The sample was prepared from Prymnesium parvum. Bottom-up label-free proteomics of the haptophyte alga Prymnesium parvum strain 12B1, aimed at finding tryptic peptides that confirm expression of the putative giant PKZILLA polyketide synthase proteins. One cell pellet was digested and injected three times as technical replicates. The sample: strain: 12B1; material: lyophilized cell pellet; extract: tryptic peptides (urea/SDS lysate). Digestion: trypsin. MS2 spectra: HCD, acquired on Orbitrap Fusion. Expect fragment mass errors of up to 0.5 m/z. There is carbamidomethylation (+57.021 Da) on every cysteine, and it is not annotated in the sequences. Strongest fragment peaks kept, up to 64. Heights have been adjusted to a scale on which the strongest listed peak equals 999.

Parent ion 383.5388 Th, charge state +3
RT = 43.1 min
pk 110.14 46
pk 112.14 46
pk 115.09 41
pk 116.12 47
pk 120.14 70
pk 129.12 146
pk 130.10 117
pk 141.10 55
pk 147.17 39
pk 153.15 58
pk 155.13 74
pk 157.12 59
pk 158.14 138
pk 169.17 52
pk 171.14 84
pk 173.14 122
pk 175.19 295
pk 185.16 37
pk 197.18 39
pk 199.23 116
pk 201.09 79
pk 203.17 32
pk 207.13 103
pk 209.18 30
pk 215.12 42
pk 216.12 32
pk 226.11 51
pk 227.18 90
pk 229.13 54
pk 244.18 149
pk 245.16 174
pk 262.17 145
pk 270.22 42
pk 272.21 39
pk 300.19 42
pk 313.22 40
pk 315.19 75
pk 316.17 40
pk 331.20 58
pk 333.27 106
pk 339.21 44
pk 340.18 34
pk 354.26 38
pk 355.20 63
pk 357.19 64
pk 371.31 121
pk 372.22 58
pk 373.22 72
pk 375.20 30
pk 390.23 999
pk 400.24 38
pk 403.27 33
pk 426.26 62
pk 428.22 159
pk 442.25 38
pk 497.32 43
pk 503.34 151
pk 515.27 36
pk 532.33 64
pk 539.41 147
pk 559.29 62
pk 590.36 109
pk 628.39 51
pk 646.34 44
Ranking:
- KDLAMSLGASR: 99%
PTMs: none
Chemical formula: C47H85N15O16S
Mass error: -6.4 ppm
Share of listed intensity explained: 54%
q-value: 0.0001
Protein's organism: Prymnesium parvum
Observed mass: 1147.595 Da
Stretches of unproven order: K1-D2
Fragment matches:
pk 110.14 46 ?
pk 112.14 46 ?
pk 115.09 41 ?
pk 116.12 47 ?
pk 120.14 70 ?
pk 129.12 146 ?
pk 130.10 117 ?
pk 141.10 55 ?
pk 147.17 39 ?
pk 153.15 58 ?
pk 155.13 74 ?
pk 157.12 59 y1-18
pk 158.14 138 y1-17
pk 169.17 52 ?
pk 171.14 84 ?
pk 173.14 122 ?
pk 175.19 295 y1
pk 185.16 37 ?
pk 197.18 39 ?
pk 199.23 116 ?
pk 201.09 79 ?
pk 203.17 32 ?
pk 207.13 103 ?
pk 209.18 30 ?
pk 215.12 42 ?
pk 216.12 32 ?
pk 226.11 51 b2-18
pk 227.18 90 b2-17
pk 229.13 54 ?
pk 244.18 149 b2
pk 245.16 174 y2-17
pk 262.17 145 y2
pk 270.22 42 ?
pk 272.21 39 ?
pk 300.19 42 ?
pk 313.22 40 ?
pk 315.19 75 ?
pk 316.17 40 ?
pk 331.20 58 ?
pk 333.27 106 y3
pk 339.21 44 b3-18
pk 340.18 34 ?
pk 354.26 38 ?
pk 355.20 63 ?
pk 357.19 64 b3
pk 371.31 121 b7-18^2
pk 372.22 58 ?
pk 373.22 72 y4-17
pk 375.20 30 ?
pk 390.23 999 y4
pk 400.24 38 ?
pk 403.27 33 ?
pk 426.26 62 ?
pk 428.22 159 b4
pk 442.25 38 ?
pk 497.32 43 ?
pk 503.34 151 y5
pk 515.27 36 ?
pk 532.33 64 ?
pk 539.41 147 ?
pk 559.29 62 b5
pk 590.36 109 y6
pk 628.39 51 ?
pk 646.34 44 b6